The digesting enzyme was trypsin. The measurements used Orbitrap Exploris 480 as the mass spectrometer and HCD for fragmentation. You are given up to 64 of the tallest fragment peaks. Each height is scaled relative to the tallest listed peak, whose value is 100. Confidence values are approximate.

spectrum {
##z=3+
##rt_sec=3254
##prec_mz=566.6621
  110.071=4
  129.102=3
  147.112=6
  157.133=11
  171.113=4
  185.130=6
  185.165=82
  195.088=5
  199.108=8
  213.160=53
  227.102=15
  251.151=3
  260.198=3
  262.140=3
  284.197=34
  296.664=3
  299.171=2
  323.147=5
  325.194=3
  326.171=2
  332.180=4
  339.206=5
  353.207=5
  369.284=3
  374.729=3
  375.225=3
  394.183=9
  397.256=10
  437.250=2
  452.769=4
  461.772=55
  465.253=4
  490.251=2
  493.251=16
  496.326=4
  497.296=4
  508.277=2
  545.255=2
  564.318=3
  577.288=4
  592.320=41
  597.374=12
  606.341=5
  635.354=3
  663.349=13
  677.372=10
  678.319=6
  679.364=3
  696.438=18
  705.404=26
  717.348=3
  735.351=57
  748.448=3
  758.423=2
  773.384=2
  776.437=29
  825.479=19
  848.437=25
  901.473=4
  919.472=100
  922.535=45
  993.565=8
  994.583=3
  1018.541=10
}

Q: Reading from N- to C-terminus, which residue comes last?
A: Lysine, symbol K.

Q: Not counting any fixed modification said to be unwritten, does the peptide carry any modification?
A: No, none.

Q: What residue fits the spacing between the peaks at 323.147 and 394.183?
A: Gap of 71.036 observed, consistent with residue mass 71.037 for alanine (A).

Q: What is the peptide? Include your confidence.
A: GHQAVVLAPEVTVHIK
Certainty: 99%

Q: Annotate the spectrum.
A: 461.772 = y8^2, 922.535 = y8, 592.320 = b6, 284.197 = int. VLA, 776.437 = b8, 705.404 = b7, 825.479 = y7, 696.438 = y6, 493.251 = b5, 663.349 = int. PEVTVH, 597.374 = y5, 397.256 = y3, 394.183 = b4, 993.565 = y9, 147.112 = y1, 323.147 = b3, 195.088 = b2, 353.207 = b7^2, 496.326 = y4, 110.071 = immonium H, 452.769 = y8-H2O^2, 497.296 = y9^2, 296.664 = b6^2, 748.448 = a8, 260.198 = y2, 129.102 = y1-H2O, 437.250 = b9^2, 299.171 = int. QAV, 758.423 = b8-H2O, 326.171 = int. PEV

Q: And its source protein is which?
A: UDP-glucuronosyltransferase 1A3 (Ugt1a3, Q64637), residues 52 to 67 (not unique: other genes encoding it, 1).

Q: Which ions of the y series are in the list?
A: y1, y2, y3, y4, y5, y6, y7, y8 and y9.

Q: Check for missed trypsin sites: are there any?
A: No site was missed.